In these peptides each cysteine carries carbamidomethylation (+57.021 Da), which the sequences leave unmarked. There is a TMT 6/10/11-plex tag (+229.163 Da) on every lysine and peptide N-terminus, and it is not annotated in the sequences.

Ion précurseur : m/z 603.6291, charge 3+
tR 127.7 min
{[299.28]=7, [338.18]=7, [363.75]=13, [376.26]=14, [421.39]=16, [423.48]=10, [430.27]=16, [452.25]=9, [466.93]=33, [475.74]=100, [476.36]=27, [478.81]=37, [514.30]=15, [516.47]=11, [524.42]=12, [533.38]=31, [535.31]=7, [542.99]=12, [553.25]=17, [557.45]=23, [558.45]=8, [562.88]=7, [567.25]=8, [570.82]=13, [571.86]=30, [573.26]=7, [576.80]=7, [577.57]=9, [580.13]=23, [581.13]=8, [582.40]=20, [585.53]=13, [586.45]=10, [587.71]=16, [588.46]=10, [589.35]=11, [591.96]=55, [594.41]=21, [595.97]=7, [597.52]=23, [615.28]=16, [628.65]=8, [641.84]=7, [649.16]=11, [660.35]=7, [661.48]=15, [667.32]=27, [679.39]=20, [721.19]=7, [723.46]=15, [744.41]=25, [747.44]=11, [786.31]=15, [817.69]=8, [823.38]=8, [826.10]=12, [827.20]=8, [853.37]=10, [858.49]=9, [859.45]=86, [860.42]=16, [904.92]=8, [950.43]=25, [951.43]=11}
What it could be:
- VNATEDPWNTNYR - confident, 99%
Molecular formula: C76[13C]4H118N21[15N]O26
Calculated mass: 1807.8692 Da
Error: -2.1 ppm
Explained intensity: 51%
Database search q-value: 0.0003
Source protein: S-formylglutathione hydrolase (Esd, B0BNE5)
Protein's organism: Rattus norvegicus
Observed mass: 1807.865 Da
Termini: one end was not made by the enzyme
Residues whose order the peaks leave open: V1-A3, Y12-R13
Annotated peaks:
- 475.74: y7++
- 859.45: b6+
- 478.81: b7++
- 466.93: y7-H2O++
- 533.38: y8++
- 571.86: b8++
- 667.32: y5+
- 950.43: y7+
- 744.41: b5+
- 679.39: b10++
- 553.25: y4+
- 430.27: b6++
- 860.42: b6+ 13C
- 615.28: b4+
- 421.39: b6-H2O++
- 514.30: b3+
- 951.43: y7+ 13C
- 853.37: y6+
- 452.25: y3+
- 562.88: b8-H2O++
- 338.18: y2+
- 535.31: y4-H2O+

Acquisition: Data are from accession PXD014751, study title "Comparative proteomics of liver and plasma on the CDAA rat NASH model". Taxonomy: Rattus norvegicus. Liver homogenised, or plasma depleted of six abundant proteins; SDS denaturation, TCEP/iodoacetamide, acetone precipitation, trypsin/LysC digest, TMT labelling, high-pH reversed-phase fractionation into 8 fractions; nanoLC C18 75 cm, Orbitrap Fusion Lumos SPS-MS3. Sample details: strain: Han Wistar (RjHan:WI); time: 12 weeks on diet; diet: CDAA and CSAA animals mixed in one TMT plex. The protease here was trypsin. Tandem mass spectra were obtained on Orbitrap Fusion Lumos by means of CID fragmentation. Fragments were measured at unit resolution, so match them within 0.5 m/z.